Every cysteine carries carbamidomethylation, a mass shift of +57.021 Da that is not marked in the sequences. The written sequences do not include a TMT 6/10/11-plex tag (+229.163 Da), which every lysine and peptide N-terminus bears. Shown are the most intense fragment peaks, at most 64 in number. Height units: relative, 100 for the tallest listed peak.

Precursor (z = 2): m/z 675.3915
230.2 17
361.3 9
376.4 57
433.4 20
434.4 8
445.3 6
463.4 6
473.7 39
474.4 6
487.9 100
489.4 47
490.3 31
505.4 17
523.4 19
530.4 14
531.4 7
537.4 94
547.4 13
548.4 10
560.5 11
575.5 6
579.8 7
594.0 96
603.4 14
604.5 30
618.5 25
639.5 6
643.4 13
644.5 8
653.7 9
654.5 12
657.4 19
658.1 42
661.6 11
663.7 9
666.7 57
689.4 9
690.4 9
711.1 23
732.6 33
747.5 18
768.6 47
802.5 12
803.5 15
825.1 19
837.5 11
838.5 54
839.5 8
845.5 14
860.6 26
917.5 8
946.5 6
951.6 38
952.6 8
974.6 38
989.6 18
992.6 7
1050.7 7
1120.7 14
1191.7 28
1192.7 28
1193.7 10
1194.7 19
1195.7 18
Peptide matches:
1) MELEIEK (confidence 99%)
Explained intensity: 24%; Cleavages seen: 6 of 6; Source protein: Protein hinderin (KIAA1328, Q86T90); Organism: Homo sapiens; Neutral mass: 1348.768 Da
Peak annotations: 361.3: b1; 376.4: y1; 505.4: y2; 575.5: a3; 603.4: b3; 618.5: y3; 666.7: precursor-H2O++; 732.6: b4; 747.5: y4; 845.5: b5; 860.6: y5; 946.5: a6; 974.6: b6; 989.6: y6

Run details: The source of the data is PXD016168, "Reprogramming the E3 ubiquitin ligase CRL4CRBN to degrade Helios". The biological source of the sample is Homo sapiens. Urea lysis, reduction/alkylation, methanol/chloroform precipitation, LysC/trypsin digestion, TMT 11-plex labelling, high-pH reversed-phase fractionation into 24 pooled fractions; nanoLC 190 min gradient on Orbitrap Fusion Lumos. The sample: run type: fraction series; strain: Jurkat; material: cells; health: T-cell acute lymphoblastic leukemia cell line; time: 4 hours; tmt channels: vehicle (DMSO) x3, ALV1 1 µM, ALV2 1 µM; fraction: 9. Digested with trypsin. How were the spectra acquired? On Orbitrap Fusion Lumos, using CID. The fragment scans are low resolution (about ±0.5 m/z).